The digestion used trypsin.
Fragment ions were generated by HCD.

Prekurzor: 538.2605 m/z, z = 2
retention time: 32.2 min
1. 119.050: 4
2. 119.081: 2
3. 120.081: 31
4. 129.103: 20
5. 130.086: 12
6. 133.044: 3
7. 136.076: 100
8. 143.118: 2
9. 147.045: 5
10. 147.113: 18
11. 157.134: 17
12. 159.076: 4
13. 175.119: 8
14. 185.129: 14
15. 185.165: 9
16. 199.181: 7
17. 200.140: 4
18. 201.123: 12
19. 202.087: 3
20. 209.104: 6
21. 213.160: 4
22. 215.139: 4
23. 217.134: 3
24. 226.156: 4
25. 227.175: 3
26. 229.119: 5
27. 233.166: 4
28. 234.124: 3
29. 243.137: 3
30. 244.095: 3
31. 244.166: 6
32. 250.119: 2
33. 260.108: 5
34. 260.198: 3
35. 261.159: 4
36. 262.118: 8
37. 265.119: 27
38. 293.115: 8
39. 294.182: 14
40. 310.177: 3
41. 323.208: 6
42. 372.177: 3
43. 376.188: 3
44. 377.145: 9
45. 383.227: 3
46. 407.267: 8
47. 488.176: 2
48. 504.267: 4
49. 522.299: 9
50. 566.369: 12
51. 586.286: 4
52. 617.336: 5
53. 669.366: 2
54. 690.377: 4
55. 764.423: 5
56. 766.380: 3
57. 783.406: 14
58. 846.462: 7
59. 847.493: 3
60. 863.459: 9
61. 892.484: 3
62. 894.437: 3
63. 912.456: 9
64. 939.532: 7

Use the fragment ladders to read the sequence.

Converting the precursor at m/z 538.2605 (2+) to neutral mass gives 1074.506 Da.

y ions in order from the C-terminus, measured from water plus a proton (19.018):
y1 147.113: +128.095 = K
y2 294.182: +147.069 = F
y3 407.267: +113.085 = L/I
y4 522.299: +115.032 = D
y5 669.366: +147.067 = F
y6 783.406: +114.040 = N
y7 912.456: +129.050 = E
Last y ion to MH+: 163.06 = Y

Record: peptide YENFDIFK, matched; mass 1074.502 Da, calculated. These steps cannot tell L from I.

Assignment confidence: 0.99
Fragment annotation: [(136.076, "imm(Y)"), (120.081, "imm(F)"), (265.119, "a2"), (129.103, "y1-H2O"), (147.113, "y1"), (783.406, "y6"), (294.182, "y2"), (130.086, "y1-NH3"), (201.123, "int. DI-CO"), (377.145, "int. NFD"), (522.299, "y4"), (912.456, "y7"), (262.118, "int. NF"), (407.267, "y3"), (293.115, "b2"), (229.119, "int. DI"), (261.159, "int. IF"), (233.166, "int. IF-CO"), (244.095, "int. EN"), (766.380, "y6-NH3"), (234.124, "int. NF-CO"), (894.437, "y7-H2O"), (376.188, "int. FDI"), (669.366, "y5")]